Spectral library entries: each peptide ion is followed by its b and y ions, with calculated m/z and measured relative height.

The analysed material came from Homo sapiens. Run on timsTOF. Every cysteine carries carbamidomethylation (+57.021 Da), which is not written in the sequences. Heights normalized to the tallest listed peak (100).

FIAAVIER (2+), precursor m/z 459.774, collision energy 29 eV
417.246	48	y3
516.314	68	y4
587.351	65	y5
658.388	71	y6
771.472	100	y7

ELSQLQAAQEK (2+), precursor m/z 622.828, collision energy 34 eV
330.166	48	b3
404.214	51	y3
458.225	78	b4
475.251	100	y4
546.288	79	y5
674.347	63	y6
699.367	51	b6
770.404	63	b7
787.431	75	y7
915.489	57	y8
1002.521	23	y9

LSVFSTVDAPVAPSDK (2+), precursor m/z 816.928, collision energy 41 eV
300.192	23	b3
349.172	13	y3
446.225	100	y4
447.260	16	b4
517.262	18	y5
534.292	15	b5
616.330	14	y6
635.340	12	b6
713.383	57	y7
734.408	9	b7
784.420	24	y8
849.435	4	b8
899.447	35	y9
920.472	11	b9
998.515	35	y10
1099.563	15	y11
1186.595	13	y12
1187.631	15	b12
1333.663	6	y13

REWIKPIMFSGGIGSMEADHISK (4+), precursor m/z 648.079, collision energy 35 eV
357.208	100	b5++
472.230	15	b3
537.748	73	y10++
585.314	27	b4
599.315	65	y5
622.801	42	y12++
651.311	71	y13++
670.352	70	y6
701.869	55	b12++
713.409	49	b5
786.921	57	b14++
799.394	53	y7
923.546	35	b7
930.435	12	y8
1017.467	54	y9
1074.488	37	y10

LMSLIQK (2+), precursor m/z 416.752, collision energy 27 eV
275.171	57	y2
332.164	31	b3
388.255	100	y3
445.248	32	b4
501.340	40	y4
588.372	95	y5
719.412	58	y6

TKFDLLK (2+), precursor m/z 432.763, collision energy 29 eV
230.150	58	b2
260.197	61	y2
373.281	46	y3
488.308	40	y4
492.245	22	b4
605.329	30	b5
635.376	100	y5
763.471	36	y6